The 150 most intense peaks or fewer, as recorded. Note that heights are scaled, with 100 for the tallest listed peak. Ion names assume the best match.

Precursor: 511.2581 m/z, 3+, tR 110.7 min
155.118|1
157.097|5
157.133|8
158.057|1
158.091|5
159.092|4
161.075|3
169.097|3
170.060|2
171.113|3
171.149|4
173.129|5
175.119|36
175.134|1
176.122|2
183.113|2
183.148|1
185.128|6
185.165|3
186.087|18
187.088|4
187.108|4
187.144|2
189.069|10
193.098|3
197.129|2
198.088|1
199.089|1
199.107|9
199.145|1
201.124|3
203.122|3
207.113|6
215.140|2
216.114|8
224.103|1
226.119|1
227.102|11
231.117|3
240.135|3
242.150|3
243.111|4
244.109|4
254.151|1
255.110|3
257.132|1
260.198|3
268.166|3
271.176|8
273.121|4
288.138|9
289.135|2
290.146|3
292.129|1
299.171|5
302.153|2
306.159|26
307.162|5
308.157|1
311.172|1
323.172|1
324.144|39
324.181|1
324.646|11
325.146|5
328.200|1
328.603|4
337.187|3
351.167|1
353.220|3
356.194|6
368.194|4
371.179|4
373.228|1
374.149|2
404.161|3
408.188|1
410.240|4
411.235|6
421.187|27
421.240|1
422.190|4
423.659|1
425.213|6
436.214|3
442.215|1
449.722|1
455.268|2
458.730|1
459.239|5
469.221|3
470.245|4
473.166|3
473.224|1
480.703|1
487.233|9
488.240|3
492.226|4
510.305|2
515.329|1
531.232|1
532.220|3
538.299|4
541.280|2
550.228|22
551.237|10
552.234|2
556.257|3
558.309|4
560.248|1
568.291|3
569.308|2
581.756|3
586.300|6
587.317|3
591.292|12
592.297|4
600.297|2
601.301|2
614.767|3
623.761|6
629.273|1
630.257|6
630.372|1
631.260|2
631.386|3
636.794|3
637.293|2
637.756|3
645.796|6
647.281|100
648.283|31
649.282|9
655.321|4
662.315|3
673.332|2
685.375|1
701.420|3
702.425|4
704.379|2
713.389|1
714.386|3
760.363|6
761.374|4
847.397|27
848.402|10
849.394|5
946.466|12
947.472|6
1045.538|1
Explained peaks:
y(5)	647.281
y(5)^2	324.144
y(1)	175.119
y(5) isotope	648.283
y(3)	421.187
y(7)	847.397
y(4)	550.228
b(3)	186.087
y(8)	946.466
internal PE	227.102
y(5)^2 isotope	324.646
y(7) isotope	848.402
internal GM	189.069
y(5) 2nd isotope	649.282
internal PE-CO	199.107
internal GMV	288.138
b(6)	487.233
a(4)	271.176
internal AL-CO	157.133
internal AL	185.128
y(5)-NH3	630.257
y(6)	760.363
y(8) isotope	947.472
b(5)	356.194
b(7)	586.300
y(5)^2 2nd isotope	325.146
a(3)	158.091
b(4)	299.171
internal SL-CO	173.129
a(6)	459.239
y(2)-NH3	273.121
y(3) isotope	422.190
internal VS	187.108
a(7)	558.309
internal VV-CO	171.149
internal VS-H2O	169.097
internal SL	201.124
y(2)	290.146
internal MV	231.117
y(3)-NH3	404.161
b(7)-H2O	568.291
b(6) isotope	488.240
internal LG	171.113
y(4)-H2O	532.220
internal MV-CO	203.122
b(6)-H2O	469.221
internal GM-CO	161.075
internal PEMD	473.166
internal GAL	242.150
internal LGM	302.153
internal SL-H2O	183.113
y(5)-NH3 isotope	631.260
y(1) isotope	176.122
y(5)-H2O	629.273
a(5)	328.200
y(9)	1045.538
internal VV	199.145
b(8)	685.375
Best hit: GGALGMVVSLPEMDR, probability 99%
Theoretical neutral mass: 1530.7534 Da
Precursor mass error: -0.6 ppm
Bonds covered: 12 of 14
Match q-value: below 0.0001
Source protein: ATP-dependent zinc metalloprotease FtsH (ftsH, Q5LNU8)
Residues: 444-458
Protein's organism: Ruegeria pomeroyi
Order not shown by the fragments: G1-A3

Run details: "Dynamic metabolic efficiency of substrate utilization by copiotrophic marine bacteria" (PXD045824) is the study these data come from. Species listed for the study: Alteromonas macleodii and Ruegeria pomeroyi DSS-3. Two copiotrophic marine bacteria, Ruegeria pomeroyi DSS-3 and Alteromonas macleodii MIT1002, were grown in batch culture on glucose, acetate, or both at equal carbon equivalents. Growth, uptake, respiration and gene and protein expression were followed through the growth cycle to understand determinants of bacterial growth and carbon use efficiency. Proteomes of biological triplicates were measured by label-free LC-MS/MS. Conditions of this sample: strain: DSS-3; material: cells; medium: acetate. Protease for the digest: trypsin. Instrument: Orbitrap Fusion.